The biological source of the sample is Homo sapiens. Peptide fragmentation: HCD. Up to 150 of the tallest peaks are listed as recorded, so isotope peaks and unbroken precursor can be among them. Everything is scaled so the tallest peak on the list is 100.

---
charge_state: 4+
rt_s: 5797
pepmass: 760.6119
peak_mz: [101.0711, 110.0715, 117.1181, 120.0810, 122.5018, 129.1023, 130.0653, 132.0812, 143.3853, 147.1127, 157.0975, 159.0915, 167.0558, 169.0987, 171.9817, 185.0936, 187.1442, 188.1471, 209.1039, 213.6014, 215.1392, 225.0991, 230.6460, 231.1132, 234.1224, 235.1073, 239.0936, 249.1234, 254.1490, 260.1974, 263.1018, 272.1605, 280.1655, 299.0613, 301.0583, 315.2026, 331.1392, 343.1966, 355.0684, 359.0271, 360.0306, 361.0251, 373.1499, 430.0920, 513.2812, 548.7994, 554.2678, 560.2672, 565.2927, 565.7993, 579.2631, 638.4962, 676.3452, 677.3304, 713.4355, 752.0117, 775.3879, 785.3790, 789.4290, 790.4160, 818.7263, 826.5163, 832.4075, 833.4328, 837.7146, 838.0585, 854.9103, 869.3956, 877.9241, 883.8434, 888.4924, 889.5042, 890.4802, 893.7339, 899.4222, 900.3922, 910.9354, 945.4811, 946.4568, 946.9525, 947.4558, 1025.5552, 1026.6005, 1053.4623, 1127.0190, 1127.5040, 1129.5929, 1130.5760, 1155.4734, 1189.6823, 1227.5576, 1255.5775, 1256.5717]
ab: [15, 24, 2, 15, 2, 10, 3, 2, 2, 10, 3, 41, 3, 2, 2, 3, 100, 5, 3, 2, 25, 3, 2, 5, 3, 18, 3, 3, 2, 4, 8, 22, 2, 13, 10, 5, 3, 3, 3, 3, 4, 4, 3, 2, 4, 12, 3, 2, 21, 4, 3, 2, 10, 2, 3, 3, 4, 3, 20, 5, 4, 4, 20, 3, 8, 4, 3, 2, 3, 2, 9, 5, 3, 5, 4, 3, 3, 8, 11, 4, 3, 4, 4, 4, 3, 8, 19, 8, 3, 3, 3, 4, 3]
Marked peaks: 147.1127 y1 +K, 260.1974 y2 +L, 676.3452 y5 +C[Carbamidomethyl]QQ, 789.4290 y6 +L, 888.4924 y7 +V, 1025.5552 y8 +H, 513.2812 y8²⁺, 548.7994 y9²⁺ +A, 877.9241 y14²⁺, 1127.0190 y18²⁺, 1255.5775 y21²⁺ +GSL, 899.4222 y22³⁺ +W, 215.1392 b2 +TL, 272.1605 b3 +G, 343.1966 b4 +A, 129.1023 y1-H2O, 254.1490 b3-H2O, 187.1442 a2, 315.2026 a4, 209.1039 AH internal, 225.0991 SH internal, 331.1392 WGS internal, 101.0711 Q immonium, 110.0715 H immonium, 159.0915 W immonium, 188.1471 a2 isotope
Possible sequences: {"TLGAWGSLC[Carbamidomethyl]NSHWDIEDAHVLC[Carbamidomethyl]QQLK as its M+1 isotope": "90%"}
Mods: carbamidomethylation on C9 and carbamidomethylation on C22
Elemental formula: C132H200N38O41S2
Share of listed intensity explained: 51%
Bond coverage: 13 of 25
Protein match: Scavenger receptor cysteine-rich type 1 protein M130 (CD163, Q86VB7)
Position in protein: 600-625
Neutral mass: 3038.418 Da (M+1 peak)
Order taken from the database: T1-L2, G6-L8, C9-H12, W13-D17, C22-Q24